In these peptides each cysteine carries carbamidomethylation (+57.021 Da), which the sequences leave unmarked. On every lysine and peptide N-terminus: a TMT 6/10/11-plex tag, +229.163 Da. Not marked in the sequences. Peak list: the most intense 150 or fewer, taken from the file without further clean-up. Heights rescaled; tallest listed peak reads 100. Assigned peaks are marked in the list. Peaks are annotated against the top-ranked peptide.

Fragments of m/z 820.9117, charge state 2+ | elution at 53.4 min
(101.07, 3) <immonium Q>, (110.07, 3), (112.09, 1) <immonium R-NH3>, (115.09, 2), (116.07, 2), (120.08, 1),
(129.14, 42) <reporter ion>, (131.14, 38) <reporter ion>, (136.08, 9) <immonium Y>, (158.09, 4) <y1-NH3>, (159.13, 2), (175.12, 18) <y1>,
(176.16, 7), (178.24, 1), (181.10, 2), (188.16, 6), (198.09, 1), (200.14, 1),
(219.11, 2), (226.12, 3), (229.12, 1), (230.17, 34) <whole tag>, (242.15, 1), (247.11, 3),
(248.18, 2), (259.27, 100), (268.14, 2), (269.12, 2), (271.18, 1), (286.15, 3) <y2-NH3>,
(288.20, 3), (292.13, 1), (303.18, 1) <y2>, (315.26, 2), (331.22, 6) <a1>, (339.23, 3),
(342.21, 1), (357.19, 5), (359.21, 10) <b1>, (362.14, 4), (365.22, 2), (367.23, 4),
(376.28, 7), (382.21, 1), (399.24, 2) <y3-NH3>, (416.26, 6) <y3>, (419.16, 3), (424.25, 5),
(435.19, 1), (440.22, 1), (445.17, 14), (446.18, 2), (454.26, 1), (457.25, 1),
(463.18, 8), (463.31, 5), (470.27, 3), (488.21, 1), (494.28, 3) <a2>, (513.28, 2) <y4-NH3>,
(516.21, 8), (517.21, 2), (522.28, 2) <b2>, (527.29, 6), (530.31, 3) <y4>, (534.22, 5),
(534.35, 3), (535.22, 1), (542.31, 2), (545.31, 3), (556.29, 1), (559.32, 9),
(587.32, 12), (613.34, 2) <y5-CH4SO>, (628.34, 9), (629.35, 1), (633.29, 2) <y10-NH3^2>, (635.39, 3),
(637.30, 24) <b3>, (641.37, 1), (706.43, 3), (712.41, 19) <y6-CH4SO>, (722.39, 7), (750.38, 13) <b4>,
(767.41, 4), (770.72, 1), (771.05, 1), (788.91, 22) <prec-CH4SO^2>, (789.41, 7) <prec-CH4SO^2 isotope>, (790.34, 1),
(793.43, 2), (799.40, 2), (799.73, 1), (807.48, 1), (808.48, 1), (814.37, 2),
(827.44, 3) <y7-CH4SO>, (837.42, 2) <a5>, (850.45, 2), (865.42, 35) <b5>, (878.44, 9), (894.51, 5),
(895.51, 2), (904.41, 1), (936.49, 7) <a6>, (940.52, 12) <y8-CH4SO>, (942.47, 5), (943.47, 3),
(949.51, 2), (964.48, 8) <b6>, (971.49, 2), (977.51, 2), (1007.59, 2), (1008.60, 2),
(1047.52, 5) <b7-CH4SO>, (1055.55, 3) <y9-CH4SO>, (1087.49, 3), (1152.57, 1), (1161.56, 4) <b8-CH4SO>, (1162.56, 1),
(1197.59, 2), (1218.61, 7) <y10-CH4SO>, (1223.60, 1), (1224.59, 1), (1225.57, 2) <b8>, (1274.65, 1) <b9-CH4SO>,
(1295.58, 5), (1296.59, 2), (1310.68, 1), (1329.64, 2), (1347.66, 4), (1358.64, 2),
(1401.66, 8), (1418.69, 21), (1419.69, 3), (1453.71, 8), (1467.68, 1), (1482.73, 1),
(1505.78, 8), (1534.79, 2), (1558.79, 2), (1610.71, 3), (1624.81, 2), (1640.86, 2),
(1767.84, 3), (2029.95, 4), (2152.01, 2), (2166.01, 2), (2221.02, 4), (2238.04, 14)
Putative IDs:
1) EYDIDVM[+15.9949]NLQR (confidence 0.99)
Monoisotopic mass: 1639.8079 Da | Precursor error: +0.6 ppm | Explained intensity: 44% | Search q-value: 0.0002 | Source protein: NADH dehydrogenase (ahpF, P42974) | Taxon: Bacillus subtilis | Observed mass: 1639.809 Da | Stretches of unproven order: none

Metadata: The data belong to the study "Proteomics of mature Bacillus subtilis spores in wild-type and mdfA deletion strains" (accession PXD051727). Sample species: Bacillus subtilis PY79. Enzyme: trypsin. Instrument | Orbitrap Fusion.